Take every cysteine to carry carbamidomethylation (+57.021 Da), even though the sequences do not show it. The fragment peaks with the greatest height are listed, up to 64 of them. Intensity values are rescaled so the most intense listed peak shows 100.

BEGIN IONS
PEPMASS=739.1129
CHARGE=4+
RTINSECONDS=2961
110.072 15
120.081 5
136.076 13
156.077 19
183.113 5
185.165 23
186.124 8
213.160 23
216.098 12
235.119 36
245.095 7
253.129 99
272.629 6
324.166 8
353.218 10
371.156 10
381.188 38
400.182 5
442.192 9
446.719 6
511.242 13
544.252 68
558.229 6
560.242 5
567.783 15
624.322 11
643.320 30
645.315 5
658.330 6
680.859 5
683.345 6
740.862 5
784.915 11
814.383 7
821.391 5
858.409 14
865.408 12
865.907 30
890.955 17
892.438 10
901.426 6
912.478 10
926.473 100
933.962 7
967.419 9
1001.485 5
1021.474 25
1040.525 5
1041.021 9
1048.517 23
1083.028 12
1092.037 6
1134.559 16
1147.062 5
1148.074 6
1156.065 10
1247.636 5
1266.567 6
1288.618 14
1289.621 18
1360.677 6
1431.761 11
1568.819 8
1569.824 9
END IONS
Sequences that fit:
1. FERPQYAEILLAHPDAPM[Oxidation]SQVYGAPH: 99%
Formula: C134H197N35O39S | Theoretical neutral mass: 2952.4229 Da | Mass error: -0.1 ppm | Share of listed intensity explained: 72%
Fragment ions:
m/z 110.07: immonium H
m/z 120.08: immonium F
m/z 136.08: immonium Y
m/z 156.08: y1
m/z 216.10: internal SQ
m/z 235.12: y2-H2O
m/z 245.10: internal PM[Oxidation]
m/z 253.13: y2
m/z 272.63: y5^2+
m/z 324.17: y3
m/z 381.19: y4
m/z 446.72: b7^2+
m/z 511.24: b8^2+
m/z 544.25: y5
m/z 567.78: b9^2+
m/z 624.32: b10^2+
m/z 643.32: y6
m/z 658.33: b5
m/z 784.92: b13^2+
m/z 821.39: b6
m/z 858.41: y8
m/z 890.96: b15^2+
m/z 892.44: b7
m/z 926.47: b16^2+
m/z 1021.47: b8
m/z 1048.52: b18^2+
m/z 1083.03: b19-H2O^2+
m/z 1092.04: b19^2+
m/z 1134.56: b9
m/z 1147.06: b20-H2O^2+
m/z 1156.07: b20^2+
m/z 1247.64: b10
m/z 1431.76: b12
m/z 1568.82: b13
m/z 1569.82: b13 iso1

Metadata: The biological material was derived from Homo sapiens. Dissociation method: HCD.